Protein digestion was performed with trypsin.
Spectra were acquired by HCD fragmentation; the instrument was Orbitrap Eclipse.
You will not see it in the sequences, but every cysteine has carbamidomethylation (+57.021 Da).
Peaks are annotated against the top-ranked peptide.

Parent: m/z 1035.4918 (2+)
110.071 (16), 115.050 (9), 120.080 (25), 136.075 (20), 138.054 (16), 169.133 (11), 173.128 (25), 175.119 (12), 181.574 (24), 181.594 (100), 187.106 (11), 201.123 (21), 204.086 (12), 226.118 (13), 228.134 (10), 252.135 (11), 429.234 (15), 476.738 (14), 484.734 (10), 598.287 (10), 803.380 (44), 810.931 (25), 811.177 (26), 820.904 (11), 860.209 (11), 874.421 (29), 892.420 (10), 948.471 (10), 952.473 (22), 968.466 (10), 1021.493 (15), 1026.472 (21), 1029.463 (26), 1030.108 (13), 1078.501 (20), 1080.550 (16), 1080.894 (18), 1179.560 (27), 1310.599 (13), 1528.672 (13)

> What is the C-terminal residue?
Lysine, written K.

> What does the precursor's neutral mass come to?
(m/z − 1.00728) × 2 = 2068.969 Da.

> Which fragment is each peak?
120.080  immonium F
173.128  a2
201.123  b2
429.234  b4
803.380  y7
874.421  y8
1021.493  y9
1078.501  y10
1179.560  y11
1310.599  y12
1528.672  y14

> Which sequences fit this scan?
#1 SILDISMMTGFAPDTDDLK (99%)

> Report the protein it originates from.
Complement C3 (C3, P01024), residues 1401 to 1419.

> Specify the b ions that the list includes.
b2 and b4.